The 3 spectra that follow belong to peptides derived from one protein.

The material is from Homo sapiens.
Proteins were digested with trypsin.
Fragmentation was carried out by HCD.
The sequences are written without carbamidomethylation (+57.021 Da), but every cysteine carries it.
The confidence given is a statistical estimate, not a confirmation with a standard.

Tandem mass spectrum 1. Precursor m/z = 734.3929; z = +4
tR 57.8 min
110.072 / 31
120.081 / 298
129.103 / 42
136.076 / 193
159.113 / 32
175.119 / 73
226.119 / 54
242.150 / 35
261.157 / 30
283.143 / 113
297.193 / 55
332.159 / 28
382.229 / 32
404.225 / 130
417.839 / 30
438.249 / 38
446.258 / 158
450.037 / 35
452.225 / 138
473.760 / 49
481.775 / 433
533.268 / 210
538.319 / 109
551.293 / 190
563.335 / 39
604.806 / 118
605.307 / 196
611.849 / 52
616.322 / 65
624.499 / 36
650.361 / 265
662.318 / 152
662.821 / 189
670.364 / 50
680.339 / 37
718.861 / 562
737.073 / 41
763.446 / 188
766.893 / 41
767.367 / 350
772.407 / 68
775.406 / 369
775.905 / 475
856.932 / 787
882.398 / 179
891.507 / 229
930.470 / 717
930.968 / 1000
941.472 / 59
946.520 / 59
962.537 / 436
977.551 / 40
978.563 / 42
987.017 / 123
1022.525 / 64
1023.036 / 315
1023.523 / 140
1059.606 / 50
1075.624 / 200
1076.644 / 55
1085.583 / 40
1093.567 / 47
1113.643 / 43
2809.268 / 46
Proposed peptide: SVQHVVLQALFYLLDRAVDSFETQR (prob. 99%)
Peak annotations: H immonium (110.07) | F immonium (120.08) | Y immonium (136.08) | a2+ (159.11) | y1+ (175.12) | int. LQ (242.15) | y5-NH3++ (332.16) | b7++ (382.23) | y3+ (404.23) | b8++ (446.26) | b4+ (452.23) | b9++ (481.78) | y4+ (533.27) | b10++ (538.32) | b5+ (551.29) | y10++ (604.81) | b11++ (611.85) | b6+ (650.36) | y11++ (662.32) | y11++ 13C (662.82) | y5+ (680.34) | y12++ (718.86) | b7+ (763.45) | y13-NH3++ (766.89) | y6+ (767.37) | y13++ (775.41) | y13++ 13C (775.91) | y14++ (856.93) | y7+ (882.40) | b8+ (891.51) | y15++ (930.47) | y15++ 13C (930.97) | b9+ (962.54) | b17++ (977.55) | y16++ (987.02) | y17++ (1022.53) | b10+ (1075.62)

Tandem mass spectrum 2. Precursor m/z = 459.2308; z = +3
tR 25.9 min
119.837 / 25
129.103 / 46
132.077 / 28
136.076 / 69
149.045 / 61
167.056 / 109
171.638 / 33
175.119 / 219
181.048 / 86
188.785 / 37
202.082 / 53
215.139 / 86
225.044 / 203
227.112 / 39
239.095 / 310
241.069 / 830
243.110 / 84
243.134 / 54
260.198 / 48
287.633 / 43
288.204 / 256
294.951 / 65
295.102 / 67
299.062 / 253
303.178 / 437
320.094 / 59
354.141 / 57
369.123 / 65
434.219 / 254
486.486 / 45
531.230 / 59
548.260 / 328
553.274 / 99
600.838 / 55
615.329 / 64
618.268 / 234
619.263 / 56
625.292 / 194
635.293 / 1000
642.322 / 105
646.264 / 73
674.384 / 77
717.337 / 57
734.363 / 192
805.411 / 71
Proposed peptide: NQQSLAVSNMGAR (prob. 99%)
Peak annotations: y1+ (175.12) | int. SN (202.08) | b2+ (243.11) | y3+ (303.18) | b3-NH3+ (354.14) | y4+ (434.22) | y5-NH3+ (531.23) | y5+ (548.26) | b5-H2O+ (553.27) | y6-NH3+ (618.27) | b6-NH3+ (625.29) | y6+ (635.29) | b6+ (642.32) | y7-NH3+ (717.34) | y7+ (734.36)

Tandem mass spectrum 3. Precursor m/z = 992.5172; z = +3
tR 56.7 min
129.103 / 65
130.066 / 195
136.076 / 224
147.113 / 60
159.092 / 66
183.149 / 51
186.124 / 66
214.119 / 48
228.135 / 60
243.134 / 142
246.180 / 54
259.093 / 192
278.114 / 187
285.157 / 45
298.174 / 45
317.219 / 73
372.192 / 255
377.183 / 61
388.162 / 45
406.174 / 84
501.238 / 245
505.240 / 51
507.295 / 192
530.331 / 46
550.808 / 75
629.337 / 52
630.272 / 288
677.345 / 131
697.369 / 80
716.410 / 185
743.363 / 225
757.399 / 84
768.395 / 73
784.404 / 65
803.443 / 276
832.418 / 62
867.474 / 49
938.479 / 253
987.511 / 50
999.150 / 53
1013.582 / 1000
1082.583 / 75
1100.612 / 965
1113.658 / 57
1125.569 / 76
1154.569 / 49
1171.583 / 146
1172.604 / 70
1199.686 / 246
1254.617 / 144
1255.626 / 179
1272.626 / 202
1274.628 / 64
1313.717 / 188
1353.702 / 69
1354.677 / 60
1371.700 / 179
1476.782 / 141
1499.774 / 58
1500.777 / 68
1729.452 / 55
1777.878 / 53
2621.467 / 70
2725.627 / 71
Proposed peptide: (pyro)-QFLEEINKWTVQYNVSPLSWNVAVK (prob. 99%)
Peak annotations: y1-H2O+ (129.10) | Y immonium (136.08) | y1+ (147.11) | W immonium (159.09) | int. NV-CO (186.12) | int. NV (214.12) | int. IN (228.14) | int. LE (243.13) | y2+ (246.18) | int. EE (259.09) | int. YN (278.11) | int. NVA (285.16) | int. SPL (298.17) | y3+ (317.22) | b3+ (372.19) | int. YNV (377.18) | int. SWN (388.16) | int. QYN (406.17) | b4+ (501.24) | int. VQYN (505.24) | y9++ (507.30) | y5+ (530.33) | y10++ (550.81) | b5+ (630.27) | b11-H2O++ (677.35) | int. PLSWNV (697.37) | y6+ (716.41) | b6+ (743.36) | y7+ (803.44) | b15++ (938.48) | y17-NH3++ (987.51) | y9+ (1013.58) | y10+ (1100.61) | b9-NH3+ (1154.57) | b9+ (1171.58) | y11+ (1199.69) | b10-H2O+ (1254.62) | b10-H2O+ 13C (1255.63) | b10+ (1272.63) | y12+ (1313.72) | b11-H2O+ (1353.70) | b11-NH3+ (1354.68) | b11+ (1371.70) | y13+ (1476.78) | b12+ (1499.77) | b12+ 13C (1500.78)

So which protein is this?
Tyrosine-protein phosphatase non-receptor type 9 (PTPN9, P43378).

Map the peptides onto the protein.
QFLEEINKWTVQYNVSPLSWNVAVK (25-49), SVQHVVLQALFYLLDRAVDSFETQR (122-146), NQQSLAVSNMGAR (489-501).

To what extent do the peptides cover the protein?
Residue count: 63 covered of 593 total (11%).